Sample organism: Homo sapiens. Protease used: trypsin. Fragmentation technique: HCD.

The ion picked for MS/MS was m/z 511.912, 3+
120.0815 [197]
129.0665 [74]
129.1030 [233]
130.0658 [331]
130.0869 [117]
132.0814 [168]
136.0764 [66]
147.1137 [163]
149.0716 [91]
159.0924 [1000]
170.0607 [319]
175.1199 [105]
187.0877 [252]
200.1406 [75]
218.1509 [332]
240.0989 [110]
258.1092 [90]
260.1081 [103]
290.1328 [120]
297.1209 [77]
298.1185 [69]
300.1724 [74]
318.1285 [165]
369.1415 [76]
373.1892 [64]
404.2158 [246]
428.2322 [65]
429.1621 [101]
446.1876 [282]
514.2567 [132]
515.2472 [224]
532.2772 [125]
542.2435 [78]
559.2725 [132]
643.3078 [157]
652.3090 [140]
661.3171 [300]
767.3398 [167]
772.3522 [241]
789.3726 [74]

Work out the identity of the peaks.
147.1137 = y1; 218.1509 = y2; 404.2158 = y4; 532.2772 = y5; 661.3171 = y6; 789.3726 = y7; 318.1285 = b2; 446.1876 = b3; 559.2725 = b4; 129.1030 = y1-18; 130.0869 = y1-17; 200.1406 = y2-18; 515.2472 = y5-17; 643.3078 = y6-18; 772.3522 = y7-17; 429.1621 = b3-17; 542.2435 = b4-17; 290.1328 = a2; 240.0989 = internal QE-18; 258.1092 = internal QE; 260.1081 = internal MQ; 300.1724 = internal LW; 373.1892 = internal MQL; 428.2322 = internal QLW; 159.0924 = immonium W

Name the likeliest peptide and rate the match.
* WMQLWQEQGEAK	0.99

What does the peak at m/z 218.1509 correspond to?
The annotation at m/z 218.1509 is y2, which stands for the last 2 residues (AK), charge 1+.

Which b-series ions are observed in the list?
b2, b3 and b4.

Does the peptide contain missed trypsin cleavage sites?
None.